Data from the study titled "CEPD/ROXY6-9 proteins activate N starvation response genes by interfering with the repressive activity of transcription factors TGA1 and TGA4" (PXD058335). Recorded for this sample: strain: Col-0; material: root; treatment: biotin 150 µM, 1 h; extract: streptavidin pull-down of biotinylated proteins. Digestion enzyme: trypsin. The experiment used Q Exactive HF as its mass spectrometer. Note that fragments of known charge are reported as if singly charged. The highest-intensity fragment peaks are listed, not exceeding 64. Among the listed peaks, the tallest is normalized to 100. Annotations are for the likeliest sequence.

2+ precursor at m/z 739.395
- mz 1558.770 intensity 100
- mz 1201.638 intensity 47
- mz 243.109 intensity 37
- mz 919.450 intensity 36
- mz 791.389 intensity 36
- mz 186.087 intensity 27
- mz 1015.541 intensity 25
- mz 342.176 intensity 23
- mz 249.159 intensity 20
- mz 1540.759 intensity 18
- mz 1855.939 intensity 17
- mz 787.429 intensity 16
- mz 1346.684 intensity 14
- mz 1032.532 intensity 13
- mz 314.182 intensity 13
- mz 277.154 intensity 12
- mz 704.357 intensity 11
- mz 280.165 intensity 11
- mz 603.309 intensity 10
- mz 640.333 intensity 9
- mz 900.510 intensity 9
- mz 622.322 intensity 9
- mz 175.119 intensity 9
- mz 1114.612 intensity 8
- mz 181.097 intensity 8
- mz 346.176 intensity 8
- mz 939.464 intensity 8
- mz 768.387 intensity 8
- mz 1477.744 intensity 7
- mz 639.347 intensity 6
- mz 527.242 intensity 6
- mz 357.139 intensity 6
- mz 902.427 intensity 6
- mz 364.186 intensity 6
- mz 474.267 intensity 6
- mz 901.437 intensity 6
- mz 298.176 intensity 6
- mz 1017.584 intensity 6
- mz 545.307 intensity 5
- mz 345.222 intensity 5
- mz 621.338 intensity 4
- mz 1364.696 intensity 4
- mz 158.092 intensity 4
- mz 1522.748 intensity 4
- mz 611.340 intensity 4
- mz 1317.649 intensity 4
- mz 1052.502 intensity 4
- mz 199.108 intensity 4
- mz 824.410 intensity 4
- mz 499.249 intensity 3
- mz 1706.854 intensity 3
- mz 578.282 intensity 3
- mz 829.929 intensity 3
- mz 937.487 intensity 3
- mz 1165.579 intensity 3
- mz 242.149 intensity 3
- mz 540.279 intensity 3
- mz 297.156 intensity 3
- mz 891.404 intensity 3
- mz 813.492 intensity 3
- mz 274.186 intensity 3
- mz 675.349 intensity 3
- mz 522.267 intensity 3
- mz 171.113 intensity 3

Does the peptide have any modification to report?
No, there is none to report.

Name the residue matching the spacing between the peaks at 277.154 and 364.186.
Subtraction gives 87.032, which matches the residue mass of serine (S) (87.032).

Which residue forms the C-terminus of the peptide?
Residue: arginine (R).

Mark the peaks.
y1 +R 175.119, y4 +EQI 545.307, y6 +IE 787.429, y7 +L 900.510, y8 +D 1015.541, y9 +V 1114.612, y10 +S 1201.638, y11 +Y 1364.696, b2 +IY 277.154, b3 +S 364.186, b5 +VD 578.282, y1-NH3 158.092, y11-H2O 1346.684, b3-H2O 346.176, a2 249.159

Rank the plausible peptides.
IYSVDLIEEQIR
ID confidence: 0.99
Other candidates: none